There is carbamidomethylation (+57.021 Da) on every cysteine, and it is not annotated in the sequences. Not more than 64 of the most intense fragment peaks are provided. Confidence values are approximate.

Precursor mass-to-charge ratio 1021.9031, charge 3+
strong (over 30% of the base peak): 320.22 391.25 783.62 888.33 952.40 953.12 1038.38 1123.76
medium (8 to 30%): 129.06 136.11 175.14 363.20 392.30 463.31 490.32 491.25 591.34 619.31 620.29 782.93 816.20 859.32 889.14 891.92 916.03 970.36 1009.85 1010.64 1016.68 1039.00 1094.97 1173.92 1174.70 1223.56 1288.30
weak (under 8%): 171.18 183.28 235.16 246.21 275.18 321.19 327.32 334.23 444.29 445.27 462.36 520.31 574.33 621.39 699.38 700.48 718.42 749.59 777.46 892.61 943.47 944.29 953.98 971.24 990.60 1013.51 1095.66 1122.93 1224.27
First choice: GVYAVEVTGLGDKPLPGVANIGTRPTVAGVR
Assignment confidence: very strong, 99%
Formula: C136H227N39O41
Calculated mass: 3062.6877 Da
Error: -0.1 ppm
Order taken from the database: G1-Y3, T8-G9, K13-I21, G22-R24, P25-V30
Fragment ions: 129.06 (a2), 136.11 (imm(Y)), 175.14 (y1), 320.22 (b3), 363.20 (a4), 391.25 (b4), 392.30 (b4 M+1), 462.36 (a5), 490.32 (b5), 491.25 (b5 M+1), 591.34 (a6), 619.31 (b6), 699.38 (y7), 718.42 (b7), 782.93 (y16^2+ or y24^3+), 888.33 (y18^2+ or b27^3+), 891.92 (y27^3+), 952.40 (y19^2+), 1009.85 (y20^2+), 1013.51 (y10), 1038.38 (y21^2+), 1094.97 (y22^2+), 1173.92 (y24^2+), 1223.56 (y25^2+)

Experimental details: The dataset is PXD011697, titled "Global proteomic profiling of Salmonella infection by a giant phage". The sample was prepared from Salmonella phage SPN3US. The sample: material: cells; medium: M9CA medium with glucose. Cleaved with trypsin. Instrument = Orbitrap Fusion Lumos. Expect fragment mass errors of up to 0.5 m/z.